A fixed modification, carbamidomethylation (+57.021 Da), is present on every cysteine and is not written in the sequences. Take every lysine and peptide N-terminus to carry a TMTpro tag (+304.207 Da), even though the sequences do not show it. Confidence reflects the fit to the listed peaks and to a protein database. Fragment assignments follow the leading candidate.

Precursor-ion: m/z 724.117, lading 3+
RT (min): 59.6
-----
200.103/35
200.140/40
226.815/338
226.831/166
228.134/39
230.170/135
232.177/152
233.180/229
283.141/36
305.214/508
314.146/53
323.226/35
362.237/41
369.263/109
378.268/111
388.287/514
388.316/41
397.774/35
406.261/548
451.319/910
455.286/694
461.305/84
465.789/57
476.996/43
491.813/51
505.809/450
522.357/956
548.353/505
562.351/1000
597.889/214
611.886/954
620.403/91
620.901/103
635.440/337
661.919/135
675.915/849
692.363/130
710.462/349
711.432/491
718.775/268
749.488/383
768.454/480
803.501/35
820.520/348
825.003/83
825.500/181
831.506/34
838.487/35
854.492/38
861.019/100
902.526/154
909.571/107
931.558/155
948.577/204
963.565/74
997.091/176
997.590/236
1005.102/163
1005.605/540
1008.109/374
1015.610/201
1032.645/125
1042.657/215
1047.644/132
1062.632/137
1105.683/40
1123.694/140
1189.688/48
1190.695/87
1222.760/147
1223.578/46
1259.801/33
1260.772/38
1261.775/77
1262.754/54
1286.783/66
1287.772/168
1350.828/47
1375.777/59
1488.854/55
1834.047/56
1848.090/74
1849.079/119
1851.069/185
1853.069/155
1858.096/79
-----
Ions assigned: 451.319 (y1), 522.357 (y2), 635.440 (y3), 749.488 (y4), 820.520 (y5), 948.577 (y6), 1047.644 (y7), 1261.775 (y9), 369.263 (b1++), 397.774 (b2++), 909.571 (b3), 455.286 (b3++), 505.809 (b4++), 1123.694 (b5), 562.351 (b5++), 1222.760 (b6), 611.886 (b6++), 1350.828 (b7), 675.915 (b7++), 711.432 (b8++), 768.454 (b9++), 825.003 (b10++), 803.501 (y5-NH3), 931.558 (y6-NH3), 1105.683 (b5-H2O), 200.103 (internal QA), 200.140 (internal VQ-CO), 228.134 (internal VQ), 314.146 (internal QAN), 305.214 (whole tag)
Rank 1: KGDTLVQANLAK 99%
PTMs: only the fixed ones
Formula: C78[13C]21H171N19[15N]6O27
Bond coverage: 11 of 11
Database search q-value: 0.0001
Measured neutral mass: 2169.329 Da
Order not fixed by the main ion series: none

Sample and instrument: The protein sample was treated with trypsin for digestion. The instrument used was Orbitrap Fusion Lumos.